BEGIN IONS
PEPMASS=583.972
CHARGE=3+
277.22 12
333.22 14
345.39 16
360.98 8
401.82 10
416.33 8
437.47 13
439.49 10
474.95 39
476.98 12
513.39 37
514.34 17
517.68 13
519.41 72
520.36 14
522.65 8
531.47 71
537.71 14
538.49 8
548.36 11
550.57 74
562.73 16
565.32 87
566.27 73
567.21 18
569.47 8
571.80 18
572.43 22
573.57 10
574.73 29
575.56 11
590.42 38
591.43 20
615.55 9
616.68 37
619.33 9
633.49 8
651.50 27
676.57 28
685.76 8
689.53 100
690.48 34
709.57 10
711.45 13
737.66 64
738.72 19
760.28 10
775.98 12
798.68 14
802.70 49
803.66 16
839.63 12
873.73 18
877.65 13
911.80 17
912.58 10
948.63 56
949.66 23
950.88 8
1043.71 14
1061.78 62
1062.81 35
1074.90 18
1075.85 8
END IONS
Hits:
#1 YLSTWPEALVAWWK: 0.99
Share of listed intensity explained: 58%
Bonds covered: 8 of 13
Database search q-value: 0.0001
Observed mass: 1748.894 Da
Order not fixed by the main ion series: Y1-L2, S3-W5, P6-E7, W13-K14
Fragment annotation: {"333.22": "y2", "519.41": "y3", "590.42": "y4", "689.53": "y5", "345.39": "y5(2+)", "873.73": "y7", "437.47": "y7(2+)", "550.57": "y9(2+)", "737.66": "y12(2+)", "277.22": "b2", "651.50": "b5", "877.65": "b7", "439.49": "b7(2+)", "948.63": "b8", "474.95": "b8(2+)", "1061.78": "b9", "531.47": "b9(2+)", "616.68": "b11(2+)", "709.57": "b12(2+)", "633.49": "b5-H2O", "1043.71": "b9-H2O", "522.65": "b9-H2O(2+)", "802.70": "y6 or b13(2+)", "520.36": "y3+i", "690.48": "y5+i", "949.66": "b8+i", "1062.81": "b9+i"}

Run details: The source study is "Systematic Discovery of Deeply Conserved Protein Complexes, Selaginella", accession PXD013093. The sample is from Selaginella moellendorffii. The sample: run type: fraction series; material: green tissue; extract: native protein extract, size exclusion chromatography; fraction: SEC fraction 26. The protein sample was treated with trypsin for digestion. The spectra were recorded on Orbitrap Fusion Lumos. Fragment m/z values are accurate only to about 0.5.